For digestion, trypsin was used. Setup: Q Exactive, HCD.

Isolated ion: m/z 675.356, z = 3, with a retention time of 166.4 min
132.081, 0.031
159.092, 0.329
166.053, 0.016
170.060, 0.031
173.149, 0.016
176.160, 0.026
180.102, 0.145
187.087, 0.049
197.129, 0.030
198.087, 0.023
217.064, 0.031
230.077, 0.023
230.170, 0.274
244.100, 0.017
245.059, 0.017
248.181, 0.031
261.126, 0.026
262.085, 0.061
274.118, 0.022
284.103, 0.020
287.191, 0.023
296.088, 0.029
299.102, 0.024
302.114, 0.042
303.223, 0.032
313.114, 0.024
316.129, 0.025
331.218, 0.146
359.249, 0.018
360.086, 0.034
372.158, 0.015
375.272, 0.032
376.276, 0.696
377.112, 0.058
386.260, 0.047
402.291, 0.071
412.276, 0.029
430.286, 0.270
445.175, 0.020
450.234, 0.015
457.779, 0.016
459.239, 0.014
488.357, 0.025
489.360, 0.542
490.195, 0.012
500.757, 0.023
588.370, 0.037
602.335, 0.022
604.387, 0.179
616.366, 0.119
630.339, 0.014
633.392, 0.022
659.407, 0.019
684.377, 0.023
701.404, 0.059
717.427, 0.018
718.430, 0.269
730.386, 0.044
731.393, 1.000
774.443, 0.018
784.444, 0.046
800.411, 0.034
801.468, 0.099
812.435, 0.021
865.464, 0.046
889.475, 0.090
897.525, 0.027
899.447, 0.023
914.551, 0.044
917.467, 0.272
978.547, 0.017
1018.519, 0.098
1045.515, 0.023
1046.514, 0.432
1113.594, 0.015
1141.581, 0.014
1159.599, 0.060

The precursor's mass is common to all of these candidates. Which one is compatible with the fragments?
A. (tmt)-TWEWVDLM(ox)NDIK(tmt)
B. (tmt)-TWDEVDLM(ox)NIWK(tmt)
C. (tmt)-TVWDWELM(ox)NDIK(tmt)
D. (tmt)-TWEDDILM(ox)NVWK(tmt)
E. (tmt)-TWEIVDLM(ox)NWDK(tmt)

C, which is (tmt)-TVWDWELM(ox)NDIK(tmt). Matched fragment ions of the b and y series: 9 for A, 2 for B, 13 for C, 2 for D and 2 for E.

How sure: 99%
Matched peaks: 159.092 -> imm. W | 230.077 -> ND internal | 230.170 -> whole tag | 261.126 -> LM(ox) internal | 262.085 -> M(ox)N internal | 274.118 -> WD-CO internal | 302.114 -> WD internal | 303.223 -> a1 | 316.129 -> WE internal | 331.218 -> b1 | 359.249 -> y1-NH3 | 376.276 -> y1 | 377.112 -> M(ox)ND internal | 402.291 -> a2 | 412.276 -> b2-H2O | 430.286 -> b2 | 489.360 -> y2 | 490.195 -> LM(ox)ND internal | 588.370 -> a3 | 604.387 -> y3 | 616.366 -> b3 | 701.404 -> y4-NH3 | 718.430 -> y4 | 731.393 -> b4 | 801.468 -> y5-CH4SO | 865.464 -> y5 | 889.475 -> a5 | 914.551 -> y6-CH4SO | 917.467 -> b5 | 978.547 -> y6 | 1018.519 -> a6 | 1046.514 -> b6 | 1141.581 -> b7-H2O | 1159.599 -> b7